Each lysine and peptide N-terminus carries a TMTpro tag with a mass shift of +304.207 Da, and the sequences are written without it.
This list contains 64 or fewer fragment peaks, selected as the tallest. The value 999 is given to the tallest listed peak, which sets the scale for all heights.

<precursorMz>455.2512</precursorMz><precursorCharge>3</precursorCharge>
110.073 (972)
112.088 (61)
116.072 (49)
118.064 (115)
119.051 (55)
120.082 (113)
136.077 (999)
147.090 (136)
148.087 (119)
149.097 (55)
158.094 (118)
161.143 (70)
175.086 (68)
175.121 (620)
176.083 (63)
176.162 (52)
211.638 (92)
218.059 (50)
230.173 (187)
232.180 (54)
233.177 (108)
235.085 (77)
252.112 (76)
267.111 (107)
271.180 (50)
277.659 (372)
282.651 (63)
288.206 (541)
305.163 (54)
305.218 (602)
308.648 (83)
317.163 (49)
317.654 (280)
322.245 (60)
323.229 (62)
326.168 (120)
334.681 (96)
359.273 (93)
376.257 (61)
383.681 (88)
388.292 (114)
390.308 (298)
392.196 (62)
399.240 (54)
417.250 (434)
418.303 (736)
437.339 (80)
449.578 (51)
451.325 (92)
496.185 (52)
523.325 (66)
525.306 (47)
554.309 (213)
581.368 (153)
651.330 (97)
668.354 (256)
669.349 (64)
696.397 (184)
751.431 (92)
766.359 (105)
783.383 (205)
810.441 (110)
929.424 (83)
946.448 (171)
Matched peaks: 175.121 y1, 288.206 y2, 417.250 y3, 554.309 y4, 277.659 y4++, 668.354 y5, 334.681 y5++, 783.383 y6, 392.196 y6++, 946.448 y7, 418.303 b1, 581.368 b2, 696.397 b3, 810.441 b4, 158.094 y1-NH3, 271.180 y2-NH3, 399.240 y3-H2O, 651.330 y5-NH3, 326.168 y5-NH3++, 766.359 y6-NH3, 383.681 y6-NH3++, 929.424 y7-NH3, 390.308 a1, 449.578 parent-NH3+++, 252.112 int(NH), 267.111 int(HE), 496.185 int(N[+0.9840]NHE), 110.073 imm H, 112.088 imm R-NH3, 136.077 imm Y, 305.218 whole tag
Rank 1: LYN[+0.9840]NHEIR (99%)
Formula: C54[13C]7H95N15[15N]2O18
Explained intensity: 74%
Precursor neutral mass: 1362.732 Da

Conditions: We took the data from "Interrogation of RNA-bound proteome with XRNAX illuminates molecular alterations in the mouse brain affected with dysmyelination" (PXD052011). The material is from Mus musculus. The study used XRNAX RNA-protein interactome capture after UV crosslinking of mouse brain homogenates to profile RNA-bound proteins in dysmyelinated (shiverer) brain compared with wild type, alongside whole brain proteomics. Homogenization by cryo-pulverization or Dounce homogenization was also compared. Samples were TMT-multiplexed, so each run holds several conditions. Conditions of this sample: material: whole brain. Digestion enzyme: trypsin. Spectra were acquired by HCD fragmentation; the instrument was Q Exactive HF-X.